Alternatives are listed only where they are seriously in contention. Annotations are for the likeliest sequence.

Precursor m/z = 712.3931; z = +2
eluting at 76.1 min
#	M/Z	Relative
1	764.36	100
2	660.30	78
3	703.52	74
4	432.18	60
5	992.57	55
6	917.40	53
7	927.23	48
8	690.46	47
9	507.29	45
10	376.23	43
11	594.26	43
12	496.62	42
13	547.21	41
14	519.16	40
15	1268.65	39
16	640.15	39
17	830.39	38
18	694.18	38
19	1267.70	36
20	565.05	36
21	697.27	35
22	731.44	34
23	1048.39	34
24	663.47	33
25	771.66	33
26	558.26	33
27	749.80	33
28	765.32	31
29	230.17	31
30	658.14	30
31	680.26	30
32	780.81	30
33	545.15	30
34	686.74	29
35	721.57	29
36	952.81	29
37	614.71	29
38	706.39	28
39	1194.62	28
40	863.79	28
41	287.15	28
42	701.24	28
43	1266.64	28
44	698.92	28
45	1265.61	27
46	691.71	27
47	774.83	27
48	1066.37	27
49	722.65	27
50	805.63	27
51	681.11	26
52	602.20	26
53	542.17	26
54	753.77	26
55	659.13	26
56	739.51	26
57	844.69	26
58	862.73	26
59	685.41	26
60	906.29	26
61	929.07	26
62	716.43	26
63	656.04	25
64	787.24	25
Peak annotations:
376.23  y1 +K[TMT6plex]
507.29  y2 +M
594.26  y3 +S
764.36  y5 +AV
992.57  y7 +LD
432.18  b2 +[TMT6plex]-SD
660.30  b4 +LD
731.44  b5 +A
830.39  b6 +V
917.40  b7 +S
1048.39  b8 +M
545.15  b3 or y8-H2O²⁺
703.52  prec-H2O²⁺
765.32  y5+i
Possible peptides:
* [TMT6plex]-SDLDAVSMK[TMT6plex] 0.99
Elemental formula: C55[13C]8H108N12[15N]2O20S; Bond coverage: 6 of 8

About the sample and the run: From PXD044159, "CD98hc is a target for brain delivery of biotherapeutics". The biological material was derived from Homo sapiens. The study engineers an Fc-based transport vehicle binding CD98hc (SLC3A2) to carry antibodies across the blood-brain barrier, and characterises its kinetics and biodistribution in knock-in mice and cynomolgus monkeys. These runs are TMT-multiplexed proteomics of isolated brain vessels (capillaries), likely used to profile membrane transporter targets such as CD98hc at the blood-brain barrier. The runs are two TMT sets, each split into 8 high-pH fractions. Protein digestion was performed with trypsin. Fragmentation by CID; spectra measured on Orbitrap Fusion. Fragment m/z values are accurate only to about 0.5.